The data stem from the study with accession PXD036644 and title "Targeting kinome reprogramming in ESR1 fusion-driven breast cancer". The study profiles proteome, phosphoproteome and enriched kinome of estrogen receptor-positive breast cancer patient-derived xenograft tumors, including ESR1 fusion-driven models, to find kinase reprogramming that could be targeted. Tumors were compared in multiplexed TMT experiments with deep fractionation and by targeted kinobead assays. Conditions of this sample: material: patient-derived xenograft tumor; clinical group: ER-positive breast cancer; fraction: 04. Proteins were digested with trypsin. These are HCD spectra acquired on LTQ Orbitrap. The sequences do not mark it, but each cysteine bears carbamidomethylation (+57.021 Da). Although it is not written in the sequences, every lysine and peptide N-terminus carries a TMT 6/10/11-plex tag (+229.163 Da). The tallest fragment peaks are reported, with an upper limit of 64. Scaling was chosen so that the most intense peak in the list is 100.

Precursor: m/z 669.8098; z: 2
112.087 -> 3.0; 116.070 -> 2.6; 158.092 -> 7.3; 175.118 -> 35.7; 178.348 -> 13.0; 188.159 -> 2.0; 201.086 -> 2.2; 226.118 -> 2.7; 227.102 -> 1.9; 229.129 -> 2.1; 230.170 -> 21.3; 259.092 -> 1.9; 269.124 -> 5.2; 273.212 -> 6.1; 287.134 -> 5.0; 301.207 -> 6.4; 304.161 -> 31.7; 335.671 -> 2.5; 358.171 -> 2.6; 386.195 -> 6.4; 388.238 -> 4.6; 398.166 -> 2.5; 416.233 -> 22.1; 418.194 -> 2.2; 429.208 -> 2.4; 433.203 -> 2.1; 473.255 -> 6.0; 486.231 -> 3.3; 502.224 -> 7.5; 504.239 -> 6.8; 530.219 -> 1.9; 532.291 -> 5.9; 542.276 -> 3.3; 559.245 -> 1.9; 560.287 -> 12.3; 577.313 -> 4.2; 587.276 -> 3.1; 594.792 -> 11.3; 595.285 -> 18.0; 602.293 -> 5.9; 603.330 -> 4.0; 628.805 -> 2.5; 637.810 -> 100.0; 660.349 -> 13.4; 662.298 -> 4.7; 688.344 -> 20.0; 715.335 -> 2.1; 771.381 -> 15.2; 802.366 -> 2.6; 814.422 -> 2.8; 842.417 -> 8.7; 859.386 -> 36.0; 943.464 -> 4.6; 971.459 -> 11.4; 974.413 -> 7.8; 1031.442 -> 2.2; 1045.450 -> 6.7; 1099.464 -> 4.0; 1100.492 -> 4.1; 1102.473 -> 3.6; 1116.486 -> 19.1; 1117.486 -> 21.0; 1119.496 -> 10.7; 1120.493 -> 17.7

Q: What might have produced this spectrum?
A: ADGSQM(ox)AEER (99%)

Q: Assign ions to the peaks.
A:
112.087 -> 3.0 imm R-NH3; 116.070 -> 2.6 ?; 158.092 -> 7.3 y(1)-NH3; 175.118 -> 35.7 y(1); 178.348 -> 13.0 ?; 188.159 -> 2.0 ?; 201.086 -> 2.2 ?; 226.118 -> 2.7 ?; 227.102 -> 1.9 ?; 229.129 -> 2.1 ?; 230.170 -> 21.3 cleaved tag; 259.092 -> 1.9 ?; 269.124 -> 5.2 ?; 273.212 -> 6.1 a(1); 287.134 -> 5.0 y(2)-NH3; 301.207 -> 6.4 b(1); 304.161 -> 31.7 y(2); 335.671 -> 2.5 ?; 358.171 -> 2.6 ?; 386.195 -> 6.4 ?; 388.238 -> 4.6 a(2); 398.166 -> 2.5 ?; 416.233 -> 22.1 b(2); 418.194 -> 2.2 ?; 429.208 -> 2.4 ?; 433.203 -> 2.1 y(3); 473.255 -> 6.0 b(3); 486.231 -> 3.3 y(4)-H2O; 502.224 -> 7.5 ?; 504.239 -> 6.8 y(4); 530.219 -> 1.9 ?; 532.291 -> 5.9 a(4); 542.276 -> 3.3 b(4)-H2O; 559.245 -> 1.9 ?; 560.287 -> 12.3 b(4); 577.313 -> 4.2 ?; 587.276 -> 3.1 y(5)-CH4SO; 594.792 -> 11.3 ?; 595.285 -> 18.0 ?; 602.293 -> 5.9 ?; 603.330 -> 4.0 ?; 628.805 -> 2.5 ?; 637.810 -> 100.0 prec-CH4SO^2+; 660.349 -> 13.4 a(5); 662.298 -> 4.7 ?; 688.344 -> 20.0 b(5); 715.335 -> 2.1 y(6)-CH4SO; 771.381 -> 15.2 b(6)-CH4SO; 802.366 -> 2.6 y(7)-CH4SO; 814.422 -> 2.8 ?; 842.417 -> 8.7 b(7)-CH4SO; 859.386 -> 36.0 y(8)-CH4SO; 943.464 -> 4.6 ?; 971.459 -> 11.4 b(8)-CH4SO; 974.413 -> 7.8 y(9)-CH4SO; 1031.442 -> 2.2 ?; 1045.450 -> 6.7 ?; 1099.464 -> 4.0 ?; 1100.492 -> 4.1 ?; 1102.473 -> 3.6 ?; 1116.486 -> 19.1 ?; 1117.486 -> 21.0 ?; 1119.496 -> 10.7 ?; 1120.493 -> 17.7 ?

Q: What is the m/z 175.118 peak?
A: Ion y(1) is the peak at m/z 175.118: the last residue (R), charge 1+.